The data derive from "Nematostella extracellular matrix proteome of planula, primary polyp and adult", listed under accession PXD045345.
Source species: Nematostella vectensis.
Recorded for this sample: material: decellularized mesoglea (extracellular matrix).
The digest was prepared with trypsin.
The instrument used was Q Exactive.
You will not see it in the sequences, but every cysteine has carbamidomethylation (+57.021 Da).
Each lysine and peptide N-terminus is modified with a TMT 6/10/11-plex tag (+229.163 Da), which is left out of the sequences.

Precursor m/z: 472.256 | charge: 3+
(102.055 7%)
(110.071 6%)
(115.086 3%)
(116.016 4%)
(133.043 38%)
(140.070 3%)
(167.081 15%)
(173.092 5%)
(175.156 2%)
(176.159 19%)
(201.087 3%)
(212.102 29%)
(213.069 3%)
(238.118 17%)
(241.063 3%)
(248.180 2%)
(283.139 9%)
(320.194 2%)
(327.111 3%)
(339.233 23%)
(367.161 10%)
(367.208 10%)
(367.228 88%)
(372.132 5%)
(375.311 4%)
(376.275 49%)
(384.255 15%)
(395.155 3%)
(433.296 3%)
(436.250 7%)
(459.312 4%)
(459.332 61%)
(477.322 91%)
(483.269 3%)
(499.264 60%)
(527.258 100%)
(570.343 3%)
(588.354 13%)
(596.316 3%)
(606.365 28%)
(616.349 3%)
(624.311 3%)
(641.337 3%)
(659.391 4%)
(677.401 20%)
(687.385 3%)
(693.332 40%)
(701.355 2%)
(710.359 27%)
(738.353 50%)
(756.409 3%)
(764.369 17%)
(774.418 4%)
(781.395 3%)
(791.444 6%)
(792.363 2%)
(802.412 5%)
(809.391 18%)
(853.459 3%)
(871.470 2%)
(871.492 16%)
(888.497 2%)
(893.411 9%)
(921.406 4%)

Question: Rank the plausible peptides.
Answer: HCPNAETK - almost certain

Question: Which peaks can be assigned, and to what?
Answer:
102.055,E immonium
110.071,H immonium
133.043,C(cam) immonium
173.092,internal AE-28
201.087,internal AE
212.102,internal PN
283.139,internal PNA
339.233,a1
367.228,b1
372.132,internal CPN
376.275,y1
459.312,y2-18
477.322,y2
499.264,a2
527.258,b2
588.354,y3-18
596.316,a3
606.365,y3
624.311,b3
659.391,y4-18
677.401,y4
710.359,a4
738.353,b4
774.418,y5-17
781.395,a5
791.444,y5
792.363,b5-17
809.391,b5
871.470,y6-17
888.497,y6
921.406,b6-17

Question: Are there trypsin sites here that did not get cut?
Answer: Zero missed sites.